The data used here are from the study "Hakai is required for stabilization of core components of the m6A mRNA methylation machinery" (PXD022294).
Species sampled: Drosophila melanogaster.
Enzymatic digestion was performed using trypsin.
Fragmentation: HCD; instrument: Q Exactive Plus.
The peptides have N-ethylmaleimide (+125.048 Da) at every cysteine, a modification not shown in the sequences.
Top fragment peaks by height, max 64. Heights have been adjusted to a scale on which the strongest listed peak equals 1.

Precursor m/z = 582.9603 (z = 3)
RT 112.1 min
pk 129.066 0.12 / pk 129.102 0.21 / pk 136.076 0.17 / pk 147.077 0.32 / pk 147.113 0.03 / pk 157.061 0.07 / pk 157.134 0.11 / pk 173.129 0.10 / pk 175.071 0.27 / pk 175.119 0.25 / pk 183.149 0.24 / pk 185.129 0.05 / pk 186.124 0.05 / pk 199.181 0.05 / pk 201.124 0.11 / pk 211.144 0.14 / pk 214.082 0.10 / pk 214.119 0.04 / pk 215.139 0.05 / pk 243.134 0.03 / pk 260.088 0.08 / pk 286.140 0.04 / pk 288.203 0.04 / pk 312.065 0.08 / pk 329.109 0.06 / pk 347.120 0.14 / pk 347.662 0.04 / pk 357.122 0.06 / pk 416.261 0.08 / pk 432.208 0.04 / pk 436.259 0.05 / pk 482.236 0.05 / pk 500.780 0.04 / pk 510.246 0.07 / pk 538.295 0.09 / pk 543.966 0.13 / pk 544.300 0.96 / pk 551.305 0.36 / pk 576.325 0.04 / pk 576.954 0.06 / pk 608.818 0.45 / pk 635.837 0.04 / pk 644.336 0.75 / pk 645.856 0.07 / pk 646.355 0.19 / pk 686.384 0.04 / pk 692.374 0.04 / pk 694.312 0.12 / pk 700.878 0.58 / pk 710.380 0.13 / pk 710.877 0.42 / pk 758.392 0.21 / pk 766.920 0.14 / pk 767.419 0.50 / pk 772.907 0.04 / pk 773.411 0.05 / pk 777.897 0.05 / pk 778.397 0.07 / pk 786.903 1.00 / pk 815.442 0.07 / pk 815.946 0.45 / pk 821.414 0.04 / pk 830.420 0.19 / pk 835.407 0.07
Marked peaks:
  175.119 y1
  436.259 y7++
  500.780 y8++
  551.305 y9++
  608.818 y10++
  644.336 y11++
  700.878 y12++
  758.392 y13++
  786.903 y14++
  830.420 y15++
  175.071 b2
  347.120 b4
  777.897 y14-H2O++
  778.397 y14-NH3++
  821.414 y15-H2O++
  157.061 b2-H2O
  214.082 b3-H2O
  329.109 b4-H2O
  147.077 a2
  576.954 parent-H2O+++
  157.134 int(LA-CO)
  185.129 int(LA)
  215.139 int(EL-CO)
  243.134 int(EL)
  260.088 int(SGD)
  286.140 int(GDL)
Peptide call: SSGDLADTELEANLRR (prob. 0.99)
Calculated mass: 1745.8544 Da | Intensity explained: 51% | Cleavages seen: 10 of 15 | Protein's organism: Drosophila melanogaster | Measured neutral mass: 1745.859 Da